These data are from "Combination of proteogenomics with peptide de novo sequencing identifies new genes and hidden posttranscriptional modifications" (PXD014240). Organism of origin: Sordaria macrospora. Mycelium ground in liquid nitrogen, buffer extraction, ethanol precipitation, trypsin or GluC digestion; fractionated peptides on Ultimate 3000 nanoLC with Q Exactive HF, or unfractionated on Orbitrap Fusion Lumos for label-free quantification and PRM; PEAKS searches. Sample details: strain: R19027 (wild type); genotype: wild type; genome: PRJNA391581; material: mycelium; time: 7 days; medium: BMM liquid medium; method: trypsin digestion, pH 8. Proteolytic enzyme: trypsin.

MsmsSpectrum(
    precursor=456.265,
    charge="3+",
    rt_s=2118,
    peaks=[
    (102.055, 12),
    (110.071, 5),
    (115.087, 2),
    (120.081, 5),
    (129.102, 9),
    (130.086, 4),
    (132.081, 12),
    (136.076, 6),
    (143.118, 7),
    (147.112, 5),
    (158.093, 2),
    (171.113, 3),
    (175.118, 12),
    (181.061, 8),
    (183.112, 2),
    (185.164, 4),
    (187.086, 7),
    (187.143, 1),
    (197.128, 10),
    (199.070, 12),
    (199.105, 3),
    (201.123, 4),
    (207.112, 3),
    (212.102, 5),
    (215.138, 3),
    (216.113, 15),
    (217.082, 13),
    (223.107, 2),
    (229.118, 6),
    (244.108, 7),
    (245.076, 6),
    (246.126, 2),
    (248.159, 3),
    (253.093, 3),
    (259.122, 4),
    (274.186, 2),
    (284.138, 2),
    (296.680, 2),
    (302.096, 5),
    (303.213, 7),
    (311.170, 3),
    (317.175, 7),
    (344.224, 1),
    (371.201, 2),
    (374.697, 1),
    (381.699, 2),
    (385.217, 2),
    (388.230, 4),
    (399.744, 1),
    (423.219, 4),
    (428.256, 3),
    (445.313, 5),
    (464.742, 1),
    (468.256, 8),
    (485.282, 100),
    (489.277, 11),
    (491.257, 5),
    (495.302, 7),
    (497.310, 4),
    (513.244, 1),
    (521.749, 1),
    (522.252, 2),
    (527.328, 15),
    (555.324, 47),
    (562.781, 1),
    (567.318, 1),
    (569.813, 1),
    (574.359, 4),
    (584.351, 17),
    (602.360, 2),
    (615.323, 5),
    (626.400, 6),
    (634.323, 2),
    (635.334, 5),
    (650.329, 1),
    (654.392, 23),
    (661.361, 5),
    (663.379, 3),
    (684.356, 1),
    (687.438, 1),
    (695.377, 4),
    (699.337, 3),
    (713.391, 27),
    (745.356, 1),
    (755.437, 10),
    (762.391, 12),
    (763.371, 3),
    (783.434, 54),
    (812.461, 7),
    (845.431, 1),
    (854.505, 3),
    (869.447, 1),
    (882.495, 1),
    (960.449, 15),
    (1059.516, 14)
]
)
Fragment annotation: 175.118 [y1 +R]; 274.186 [y2 +V]; 388.230 [y3 +N]; 485.282 [y4 +P]; 584.351 [y5 +V]; 713.391 [y6 +E]; 812.461 [y7 +V]; 385.217 [b3 +REV]; 555.324 [b5 +AV]; 654.392 [b6 +V]; 783.434 [b7 +E]; 882.495 [b8 +V]; 158.093 [y1-17]; 371.201 [y3-17]; 468.256 [y4-17]; 567.318 [y5-17]; 695.377 [y6-18]; 527.328 [a5]; 626.400 [a6]; 755.437 [a7]; 854.505 [a8]; 143.118 [internal-VA-28]; 171.113 [internal-VA]; 197.128 [internal-VP]; 201.123 [internal-EV-28]; 212.102 [internal-PN]; 229.118 [internal-EV]; 311.170 [internal-VPN]; 102.055 [immonium E]
Leading candidate: REVAVVEVPNVR
Probability correct: 99%
Other contenders: -
Modified residues: none | Chemical formula: C59H103N19O18 | Intensity explained: 57% | Bond coverage: 8 of 11 | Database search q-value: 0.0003 | Source protein: CDC48 protein (SMACR_00109, A0A8S8ZNS3) | Position in protein: 485-496 | Species: Sordaria macrospora | Observed mass: 1365.773 Da | Order taken from the database: R1-V3, A4-V5